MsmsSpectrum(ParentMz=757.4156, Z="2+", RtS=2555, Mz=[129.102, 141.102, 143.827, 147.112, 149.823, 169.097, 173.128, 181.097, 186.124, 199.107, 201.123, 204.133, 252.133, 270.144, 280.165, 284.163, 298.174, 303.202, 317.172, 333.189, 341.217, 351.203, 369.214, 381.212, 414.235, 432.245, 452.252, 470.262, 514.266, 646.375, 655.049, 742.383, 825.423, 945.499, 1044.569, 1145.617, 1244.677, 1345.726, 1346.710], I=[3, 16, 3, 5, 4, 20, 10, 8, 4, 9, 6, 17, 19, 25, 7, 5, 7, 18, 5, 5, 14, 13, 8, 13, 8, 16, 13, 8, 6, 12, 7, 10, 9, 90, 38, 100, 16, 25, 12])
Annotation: 147.112 [y1 +K] | 204.133 [y2 +G] | 303.202 [y3 +V] | 432.245 [y4 +E] | 646.375 [y6 +TI] | 945.499 [y9 +GNQ] | 1044.569 [y10 +V] | 1145.617 [y11 +T] | 1244.677 [y12 +V] | 1345.726 [y13 +T] | 169.097 [b2 +AP] | 270.144 [b3 +T] | 369.214 [b4 +V] | 470.262 [b5 +T] | 129.102 [y1-18] | 186.124 [y2-18] | 414.235 [y4-18] | 514.266 [y10-17(2+)] | 252.133 [b3-18] | 351.203 [b4-18] | 452.252 [b5-18] | 141.102 [a2] | 341.217 [a4] | 173.128 [int TV-28] | 181.097 [int PT-18] | 199.107 [int PT] | 201.123 [int TV] | 280.165 [int PTV-18] | 298.174 [int PTV]
Possible sequences:
1) APTVTVGNQTIEVGK: 0.99
Modified residues: none
Calculated monoisotopic mass: 1512.8148 Da
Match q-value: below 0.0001
Precursor neutral mass: 1512.817 Da
Residues the ladder does not order: A1-P2, G7-Q9, T10-I11

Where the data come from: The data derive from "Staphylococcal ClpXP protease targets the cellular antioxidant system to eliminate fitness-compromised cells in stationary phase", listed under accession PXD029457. organism=Staphylococcus aureus. Proteolytic enzyme: trypsin. Mass spectrometer used: Orbitrap Fusion Lumos.